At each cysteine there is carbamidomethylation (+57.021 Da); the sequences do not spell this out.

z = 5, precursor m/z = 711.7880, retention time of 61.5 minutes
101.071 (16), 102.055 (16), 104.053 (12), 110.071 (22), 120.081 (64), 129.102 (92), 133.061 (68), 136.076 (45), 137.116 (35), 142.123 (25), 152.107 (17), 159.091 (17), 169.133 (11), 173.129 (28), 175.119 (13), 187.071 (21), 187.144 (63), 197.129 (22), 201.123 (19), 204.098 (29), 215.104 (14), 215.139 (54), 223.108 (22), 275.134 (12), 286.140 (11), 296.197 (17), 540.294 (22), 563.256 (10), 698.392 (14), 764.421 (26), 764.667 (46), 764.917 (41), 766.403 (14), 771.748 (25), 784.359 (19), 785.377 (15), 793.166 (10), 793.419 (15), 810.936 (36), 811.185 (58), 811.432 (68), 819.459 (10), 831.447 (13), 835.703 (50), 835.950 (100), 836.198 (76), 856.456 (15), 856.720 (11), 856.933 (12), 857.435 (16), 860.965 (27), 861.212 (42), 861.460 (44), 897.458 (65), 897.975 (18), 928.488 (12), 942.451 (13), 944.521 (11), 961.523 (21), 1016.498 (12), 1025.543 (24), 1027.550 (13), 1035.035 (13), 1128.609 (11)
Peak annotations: 175.119 is y1, 540.294 is y4, 784.359 is y6, 1025.543 is y8, 698.392 is y11^2+, 811.432 is y13^2+, 961.523 is y16^2+, 771.748 is y19^3+, 215.139 is b2, 197.129 is b2-H2O, 296.197 is b3-H2O, 187.144 is a2, 286.140 is internal VAD, 101.071 is Q immonium, 102.055 is E immonium, 120.081 is F immonium
Ranking: {"LTVADIRKQSEPFFKATPEEKLKLEDFFAR via the M+1 peak": 0.85}
Modified residues: none
Theoretical neutral mass: 3552.8981 Da
Matched intensity: 26%
Backbone bonds with an ion: 9 of 29
Protein's organism: Homo sapiens

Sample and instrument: Sample organism: Homo sapiens. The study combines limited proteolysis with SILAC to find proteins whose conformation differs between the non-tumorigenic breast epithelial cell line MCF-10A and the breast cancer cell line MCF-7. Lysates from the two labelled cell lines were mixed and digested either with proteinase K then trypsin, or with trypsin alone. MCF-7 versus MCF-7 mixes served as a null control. The digest was prepared with trypsin. Fragmentation technique: HCD.